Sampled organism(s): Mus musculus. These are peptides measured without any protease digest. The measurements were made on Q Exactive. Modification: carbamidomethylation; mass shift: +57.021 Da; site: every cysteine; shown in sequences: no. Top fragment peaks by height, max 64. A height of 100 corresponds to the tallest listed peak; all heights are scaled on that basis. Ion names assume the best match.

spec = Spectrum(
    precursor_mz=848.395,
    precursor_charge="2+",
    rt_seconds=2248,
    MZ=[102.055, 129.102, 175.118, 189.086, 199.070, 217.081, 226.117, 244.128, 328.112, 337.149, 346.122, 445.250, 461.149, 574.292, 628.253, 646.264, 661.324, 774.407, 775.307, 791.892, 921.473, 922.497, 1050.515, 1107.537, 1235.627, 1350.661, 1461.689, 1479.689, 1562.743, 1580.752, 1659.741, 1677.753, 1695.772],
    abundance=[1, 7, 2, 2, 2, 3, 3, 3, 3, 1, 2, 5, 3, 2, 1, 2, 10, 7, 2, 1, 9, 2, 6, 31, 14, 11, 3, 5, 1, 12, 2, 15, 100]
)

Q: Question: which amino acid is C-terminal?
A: Arginine, i.e. R.

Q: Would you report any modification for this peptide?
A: The answer is no.

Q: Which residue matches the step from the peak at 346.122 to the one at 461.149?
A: Gap of 115.027 observed, consistent with residue mass 115.027 for aspartate (D).

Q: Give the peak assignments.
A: 175.118 [y1]; 445.250 [y5]; 574.292 [y6]; 661.324 [y7]; 774.407 [y8]; 921.473 [y9]; 1050.515 [y10]; 1107.537 [y11]; 1235.627 [y12]; 1350.661 [y13]; 1479.689 [y14]; 1580.752 [y15]; 217.081 [b2]; 346.122 [b3]; 461.149 [b4]; 646.264 [b6]; 775.307 [b7]; 1461.689 [y14-H2O]; 1562.743 [y15-H2O]; 199.070 [b2-H2O]; 328.112 [b3-H2O]; 628.253 [b6-H2O]; 189.086 [a2]; 1695.772 [precursor]; 244.128 [int DK]; 102.055 [Imm-E]

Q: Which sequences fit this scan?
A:
  DTEDKGEFLSEGGGVR (99%)

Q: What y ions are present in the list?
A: y1, y5, y6, y7, y8, y9, y10, y11, y12, y13, y14 and y15.

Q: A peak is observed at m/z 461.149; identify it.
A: m/z 461.149: b4, the first 4 residues (DTED), charge 1+.

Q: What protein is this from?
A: Fibrinogen alpha chain (Fga, E9PV24), residues 21 to 36.

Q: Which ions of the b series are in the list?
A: b2, b3, b4, b6 and b7.